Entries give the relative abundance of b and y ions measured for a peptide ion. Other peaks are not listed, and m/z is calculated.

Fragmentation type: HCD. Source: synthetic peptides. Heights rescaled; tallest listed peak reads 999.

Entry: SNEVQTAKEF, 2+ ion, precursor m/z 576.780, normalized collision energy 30
166.0863 (999)[y1] 202.0822 (659)[b2] 331.1248 (776)[b3] 423.2238 (255)[y3] 430.1932 (117)[b4] 494.2609 (181)[y4]
595.3086 (319)[y5] 723.3672 (478)[y6] 822.4356 (276)[y7] 951.4782 (149)[y8] 987.4742 (149)[b9]

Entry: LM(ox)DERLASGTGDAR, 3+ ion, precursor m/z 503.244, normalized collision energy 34
175.1190 (80)[y1] 246.1561 (999)[y2] 260.1297 (20)[y5(2+)] 261.1267 (50)[b2] 331.1523 (70)[b5(2+)] 361.1830 (20)[y3]
376.1537 (10)[b3] 387.6944 (30)[b6(2+)] 418.2045 (100)[y4] 423.2129 (20)[b7(2+)] 502.2676 (60)[y10(2+)] 519.2521 (50)[y5]
566.7889 (400)[y11(2+)] 576.2736 (120)[y6] 624.3024 (519)[y12(2+)] 661.2974 (40)[b5] 663.3057 (180)[y7] 697.8201 (320)[y13(2+)]
734.3428 (50)[y8] 774.3815 (20)[b6] 845.4186 (20)[b7] 847.4268 (30)[y9] 989.4720 (10)[b9]

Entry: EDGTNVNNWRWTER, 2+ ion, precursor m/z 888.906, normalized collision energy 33
175.1190 (191)[y1] 304.1616 (15)[y2] 405.2092 (29)[y3] 591.2885 (73)[y4] 630.8152 (29)[y9(2+)] 687.8367 (15)[y10(2+)]
766.8713 (999)[y12(2+)] 824.3848 (103)[y13(2+)] 1186.5236 (29)[b10] 1602.6931 (59)[b13]

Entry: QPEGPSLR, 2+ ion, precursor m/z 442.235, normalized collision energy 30
175.1190 (310)[y1] 236.6475 (210)[y4(2+)] 265.1583 (20)[y5(2+)] 288.2030 (180)[y2] 375.2350 (210)[y3] 378.2060 (130)[y7(2+)]
472.2878 (619)[y4] 529.3093 (999)[y5] 658.3519 (849)[y6] 709.3515 (10)[b7] 755.4046 (60)[y7]

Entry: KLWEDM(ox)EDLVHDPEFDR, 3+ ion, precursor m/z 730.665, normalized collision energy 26
175.1190 (222)[y1] 242.1863 (111)[b2] 458.2014 (611)[y7(2+)] 507.7356 (55)[y8(2+)] 532.2237 (55)[b8(2+)] 564.2776 (222)[y9(2+)]
663.3097 (999)[y5] 672.3351 (111)[b5] 706.8294 (222)[b11(2+)] 759.8301 (166)[y12(2+)] 764.3428 (611)[b12(2+)] 778.3366 (389)[y6]
817.3436 (166)[y13(2+)] 881.8649 (222)[y14(2+)] 915.3955 (444)[y7] 974.9045 (666)[y15(2+)] 1008.4382 (166)[b16(2+)] 1031.4465 (333)[y16(2+)]
1063.4401 (222)[b8] 1176.5242 (166)[b9] 1275.5925 (222)[b10]